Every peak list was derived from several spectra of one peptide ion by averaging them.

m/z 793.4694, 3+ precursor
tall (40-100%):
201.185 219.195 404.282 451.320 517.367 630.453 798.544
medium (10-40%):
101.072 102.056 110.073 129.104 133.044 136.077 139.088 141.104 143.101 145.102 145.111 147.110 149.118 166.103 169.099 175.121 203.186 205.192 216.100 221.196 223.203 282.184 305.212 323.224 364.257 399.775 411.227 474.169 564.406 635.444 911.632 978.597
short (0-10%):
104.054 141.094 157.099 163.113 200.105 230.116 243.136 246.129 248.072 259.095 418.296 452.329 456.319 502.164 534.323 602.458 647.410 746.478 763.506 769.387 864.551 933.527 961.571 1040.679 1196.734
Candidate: (+304.21)-VLLPAIESC(+57.02)INTQALK(+304.21) 99%
PTMs: an iTRAQ 8-plex tag on the N-terminus, carbamidomethylation on C9 and an iTRAQ 8-plex tag on K16; Theoretical neutral mass: 2377.3864 Da; Explained intensity: 58%; Backbone bonds with an ion: 12 of 15; From protein: DNA-binding transcriptional dual regulator NagC (nagC, P0AF20); Position in protein: 350-365; Organism: Escherichia coli; Stretches of unproven order: P4-A5, S8-I10
What each peak is:
b(3): 630.453
y(1): 451.320
b(2): 517.367
b(1): 404.282
b(5): 798.544
y(2): 564.406
y(3): 635.444
cleaved tag: 305.212
int. PA: 169.099
immonium C(cam): 133.044
b(6): 911.632
int. PA-CO: 141.104
y(6): 978.597
immonium E: 102.056
int. PAIE: 411.227
immonium Q: 101.072
int. NT: 216.100
int. LPA: 282.184
y(5): 864.551
int. SC(+57.02): 248.072
y(4): 763.506
y(6)-NH3: 961.571
y(4)-NH3: 746.478
b(7): 1040.679
y(1) isotope: 452.329
int. IE: 243.136
a(3): 602.458
int. TQ: 230.116
int. QA: 200.105

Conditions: The biological material was derived from Escherichia coli. Ion dissociation was performed by HCD.